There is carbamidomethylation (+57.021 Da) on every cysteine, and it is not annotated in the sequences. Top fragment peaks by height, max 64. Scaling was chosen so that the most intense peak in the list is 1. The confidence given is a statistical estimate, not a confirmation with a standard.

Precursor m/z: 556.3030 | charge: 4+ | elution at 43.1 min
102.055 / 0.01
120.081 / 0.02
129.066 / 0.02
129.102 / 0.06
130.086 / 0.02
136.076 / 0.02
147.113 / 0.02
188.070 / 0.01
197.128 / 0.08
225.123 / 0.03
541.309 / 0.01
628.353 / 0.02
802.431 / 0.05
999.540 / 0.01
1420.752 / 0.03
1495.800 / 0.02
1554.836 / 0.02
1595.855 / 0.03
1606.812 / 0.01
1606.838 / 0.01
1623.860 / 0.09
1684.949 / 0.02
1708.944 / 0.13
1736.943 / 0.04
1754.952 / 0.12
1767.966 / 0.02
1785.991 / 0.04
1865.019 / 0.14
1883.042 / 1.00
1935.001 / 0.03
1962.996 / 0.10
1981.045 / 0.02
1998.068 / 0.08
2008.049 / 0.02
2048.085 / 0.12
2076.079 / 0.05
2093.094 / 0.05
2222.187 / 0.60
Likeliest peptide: (-17.03)-QIDPTIQRVRTEEREQIK [fairly high]
Modified residues: cyclisation to pyroglutamate on the N-terminus
Theoretical neutral mass: 2221.1815 Da
Mass error: +0.6 ppm
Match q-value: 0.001
Marked peaks: y15 1883.042, precursor 2222.187, y15-18 1865.019, a17 2048.085, b16 1962.996, a2 197.128, y16 1998.068, y1-18 129.102, b17 2076.079, y14 1785.991, b12 1420.752, a16 1935.001, b2 225.123, y12-17 1554.836, y1-17 130.086, y16-17 1981.045, y15^3 628.353, y1 147.113, y14-18 1767.966, y13 1684.949, y16^2 999.540, Imm-E 102.055

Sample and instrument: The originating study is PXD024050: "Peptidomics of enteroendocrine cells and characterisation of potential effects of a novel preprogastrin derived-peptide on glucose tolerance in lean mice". The sample comes from Mus musculus. FACS-sorted cells or tissue homogenised in 6 M guanidine HCl, 80% acetonitrile precipitation, HLB µElution SPE, reduction and alkylation; nano-flow LC-MS/MS on Q Exactive Plus, data-dependent acquisition, PEAKS identification. Note that the peptides were measured with no protease digestion.